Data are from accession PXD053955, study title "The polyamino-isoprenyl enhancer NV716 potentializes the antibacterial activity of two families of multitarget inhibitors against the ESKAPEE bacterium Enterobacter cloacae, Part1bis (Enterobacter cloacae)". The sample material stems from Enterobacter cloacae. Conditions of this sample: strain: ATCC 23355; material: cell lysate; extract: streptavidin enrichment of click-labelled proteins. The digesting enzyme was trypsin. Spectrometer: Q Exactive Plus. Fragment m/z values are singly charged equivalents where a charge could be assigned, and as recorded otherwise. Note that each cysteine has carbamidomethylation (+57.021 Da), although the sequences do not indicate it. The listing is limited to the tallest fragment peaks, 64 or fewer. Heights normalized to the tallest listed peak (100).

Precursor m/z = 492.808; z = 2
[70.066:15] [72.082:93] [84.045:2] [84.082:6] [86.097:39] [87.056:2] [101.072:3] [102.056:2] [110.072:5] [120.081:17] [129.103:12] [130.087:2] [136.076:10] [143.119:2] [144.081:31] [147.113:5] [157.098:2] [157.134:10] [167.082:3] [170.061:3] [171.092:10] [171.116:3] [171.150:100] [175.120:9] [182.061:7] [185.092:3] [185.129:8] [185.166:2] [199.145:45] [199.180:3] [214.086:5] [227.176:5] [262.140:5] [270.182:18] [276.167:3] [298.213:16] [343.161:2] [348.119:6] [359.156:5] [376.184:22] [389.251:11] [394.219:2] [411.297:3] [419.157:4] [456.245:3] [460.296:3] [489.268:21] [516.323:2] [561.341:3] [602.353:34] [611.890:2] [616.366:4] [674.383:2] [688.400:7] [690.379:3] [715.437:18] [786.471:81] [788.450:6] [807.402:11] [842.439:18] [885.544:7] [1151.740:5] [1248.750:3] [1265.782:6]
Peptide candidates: {"VVAILLNDK": 0.99}
Monoisotopic mass: 983.6015 Da; Backbone bonds with an ion: 8 of 8; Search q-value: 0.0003; Precursor neutral mass: 983.601 Da; Order not fixed by the main ion series: none
Peak annotations: y1 (147.113); y2 (262.140); y3 (376.184); y4 (489.268); y5 (602.353); y6 (715.437); y7 (786.471); y8 (885.544); b2 (199.145); b3 (270.182); y1-H2O (129.103); y1-NH3 (130.087); y3-NH3 (359.156); a2 (171.150); int. AI-CO (157.134); int. AI (185.129); int. IL-CO (199.180); int. IL (227.176); int. AIL (298.213); int. LND (343.161); int. AILL (411.297); int. LLND (456.245); V immonium (72.082); K-NH3 immonium (84.082); L/I immonium (86.097); N immonium (87.056)